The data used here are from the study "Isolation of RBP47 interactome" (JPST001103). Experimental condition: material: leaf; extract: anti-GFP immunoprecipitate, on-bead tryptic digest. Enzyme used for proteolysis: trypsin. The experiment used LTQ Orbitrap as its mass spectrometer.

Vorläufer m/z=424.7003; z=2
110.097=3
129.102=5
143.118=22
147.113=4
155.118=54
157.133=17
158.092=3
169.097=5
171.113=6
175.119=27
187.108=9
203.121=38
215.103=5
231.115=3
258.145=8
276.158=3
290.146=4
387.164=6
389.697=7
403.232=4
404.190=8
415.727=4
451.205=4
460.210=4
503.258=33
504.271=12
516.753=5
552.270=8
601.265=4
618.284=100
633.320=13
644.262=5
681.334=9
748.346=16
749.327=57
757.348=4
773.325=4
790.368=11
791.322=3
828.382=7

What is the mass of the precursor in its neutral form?
847.386 Da, which is the difference m/z − 1.00728 multiplied by 2.

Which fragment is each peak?
- 175.119: y1 +R
- 290.146: y2 +D
- 404.190: y3 +N
- 503.258: y4 +V
- 618.284: y5 +D
- 749.327: y6 +M
- 231.115: b2 +VM
- 158.092: y1-NH3
- 387.164: y3-NH3
- 601.265: y5-NH3
- 203.121: a2
- 187.108: internal DV-CO
- 215.103: internal DV

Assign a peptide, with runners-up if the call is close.
* VMDVNDR: secure, 99%